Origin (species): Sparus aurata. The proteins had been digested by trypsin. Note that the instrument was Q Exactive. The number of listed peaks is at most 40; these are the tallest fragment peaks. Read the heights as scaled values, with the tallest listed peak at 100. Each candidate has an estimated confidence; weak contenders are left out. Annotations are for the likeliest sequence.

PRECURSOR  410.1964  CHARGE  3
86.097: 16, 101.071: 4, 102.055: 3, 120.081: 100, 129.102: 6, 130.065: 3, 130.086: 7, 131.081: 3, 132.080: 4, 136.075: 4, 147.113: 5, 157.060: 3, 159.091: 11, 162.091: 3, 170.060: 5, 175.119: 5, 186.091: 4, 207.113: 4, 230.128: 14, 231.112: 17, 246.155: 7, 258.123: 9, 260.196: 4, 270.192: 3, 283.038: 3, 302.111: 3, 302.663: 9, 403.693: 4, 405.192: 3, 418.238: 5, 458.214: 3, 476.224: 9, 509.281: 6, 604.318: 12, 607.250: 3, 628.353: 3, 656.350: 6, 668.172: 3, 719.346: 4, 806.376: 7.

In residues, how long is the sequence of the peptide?
9 residues.

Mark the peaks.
[(147.113, "y1 +K"), (418.238, "y3 +RD"), (604.318, "y4 +W"), (302.663, "y4 2+"), (719.346, "y5 +D"), (806.376, "y6 +S"), (403.693, "y6 2+"), (129.102, "y1-H2O"), (130.086, "y1-NH3"), (258.123, "b2-H2O"), (405.192, "b3-H2O"), (607.250, "b5-H2O"), (101.071, "a1"), (302.111, "internal-DW"), (458.214, "internal-DWR"), (120.081, "immonium F"), (159.091, "immonium W")]

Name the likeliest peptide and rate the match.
{"QFFSDWRDK": 0.99}

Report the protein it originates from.
Scinderin like b (scinlb, A0A671XT38), residues 388 to 396.

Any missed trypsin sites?
1 altogether: after R7.

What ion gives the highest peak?
That's immonium F at m/z 120.081, in other words the immonium ion of phenylalanine.